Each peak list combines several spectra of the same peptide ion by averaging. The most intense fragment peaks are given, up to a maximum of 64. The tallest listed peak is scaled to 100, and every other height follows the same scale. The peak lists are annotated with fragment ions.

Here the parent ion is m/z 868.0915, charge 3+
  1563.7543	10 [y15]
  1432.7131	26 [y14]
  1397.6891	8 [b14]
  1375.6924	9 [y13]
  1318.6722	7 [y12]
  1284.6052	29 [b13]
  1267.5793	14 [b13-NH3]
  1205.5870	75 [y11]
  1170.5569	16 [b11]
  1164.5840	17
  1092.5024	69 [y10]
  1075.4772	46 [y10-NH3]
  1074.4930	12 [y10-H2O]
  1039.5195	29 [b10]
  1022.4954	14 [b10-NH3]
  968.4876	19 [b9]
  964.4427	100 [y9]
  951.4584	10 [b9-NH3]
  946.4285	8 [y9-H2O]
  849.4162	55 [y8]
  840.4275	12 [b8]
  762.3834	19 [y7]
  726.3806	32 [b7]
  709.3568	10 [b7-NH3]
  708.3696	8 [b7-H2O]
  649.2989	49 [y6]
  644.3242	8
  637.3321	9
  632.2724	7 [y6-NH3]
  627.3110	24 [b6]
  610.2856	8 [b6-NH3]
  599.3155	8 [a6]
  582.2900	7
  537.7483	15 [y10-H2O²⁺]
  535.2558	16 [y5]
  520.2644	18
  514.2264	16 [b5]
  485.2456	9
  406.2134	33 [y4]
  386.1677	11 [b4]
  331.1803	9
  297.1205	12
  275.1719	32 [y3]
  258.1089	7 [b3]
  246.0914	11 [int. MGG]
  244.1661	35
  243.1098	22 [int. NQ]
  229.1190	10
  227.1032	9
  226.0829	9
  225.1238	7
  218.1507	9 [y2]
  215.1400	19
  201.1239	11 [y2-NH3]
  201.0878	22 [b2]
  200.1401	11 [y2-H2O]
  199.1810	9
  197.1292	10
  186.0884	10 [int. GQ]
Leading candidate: AEGQQLVNQAMGGILQDSINEMGAK (99%)
Modifications: none
Formula: C107H180N32O39S2
Calculated mass: 2601.2527 Da
Intensity explained: 83%
Backbone bonds with an ion: 22 of 24
Protein: Uncharacterized protein YggN (yggN, P0ADS9)
Location: 154-178
Taxon: Escherichia coli

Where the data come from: The sample derives from Escherichia coli. The spectra were recorded with HCD fragmentation.